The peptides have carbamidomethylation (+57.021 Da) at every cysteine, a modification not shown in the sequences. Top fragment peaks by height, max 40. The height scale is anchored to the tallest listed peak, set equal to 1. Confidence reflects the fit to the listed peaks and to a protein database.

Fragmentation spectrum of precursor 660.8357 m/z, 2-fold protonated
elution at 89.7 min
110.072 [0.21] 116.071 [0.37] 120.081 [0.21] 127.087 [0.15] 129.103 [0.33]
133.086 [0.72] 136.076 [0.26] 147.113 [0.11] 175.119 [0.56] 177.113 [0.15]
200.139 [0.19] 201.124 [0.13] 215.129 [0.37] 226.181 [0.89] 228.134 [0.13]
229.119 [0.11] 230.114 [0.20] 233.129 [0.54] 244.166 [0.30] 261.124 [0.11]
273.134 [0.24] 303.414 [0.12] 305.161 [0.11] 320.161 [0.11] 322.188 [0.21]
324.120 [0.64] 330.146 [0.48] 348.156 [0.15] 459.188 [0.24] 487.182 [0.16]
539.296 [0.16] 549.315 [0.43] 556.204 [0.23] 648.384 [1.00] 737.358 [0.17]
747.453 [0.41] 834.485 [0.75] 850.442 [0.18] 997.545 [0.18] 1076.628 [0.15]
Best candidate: (pyro)-QDPYSVVNIFR (confidence 0.99)
Molecular formula: C61H89N15O18; Calculated mass: 1319.6510 Da; Cleavages seen: 7 of 10; From protein: Putative Nitrite oxidoreductase, cytochrome c containing membrane subunit (NITINOP_3335, A0A0S4KV82); Species: Candidatus Nitrospira; Stretches of unproven order: Q1-P3, N8-I9
Peak labels: y5 648.384; y7 834.485; b3 324.120; y1 175.119; PY-CO internal 233.129; PYS-H2O internal 330.146; y4 549.315; y6 747.453; imm Y 136.076; a4 459.188; b5-H2O 556.204; imm F 120.081; y2 322.188; NI-CO internal 200.139; y8 997.545; y9-NH3²⁺ 539.296; b4 487.182; PYS internal 348.156; NI internal 228.134; PY internal 261.124; y2-NH3 305.161

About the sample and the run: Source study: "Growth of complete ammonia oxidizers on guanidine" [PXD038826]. The analysed material came from Candidatus Nitrospira inopinata. Cells lysed in urea/thiourea, reduced with DTT, alkylated with iodoacetamide, trypsin digested, desalted on C18 ZipTips; nanoLC-MS on Q Exactive HF, Orbitrap MS 350-1550 m/z at 120,000 resolution. Proteins were subjected to digestion with trypsin. Note that the data were acquired on Q Exactive HF with HCD fragmentation.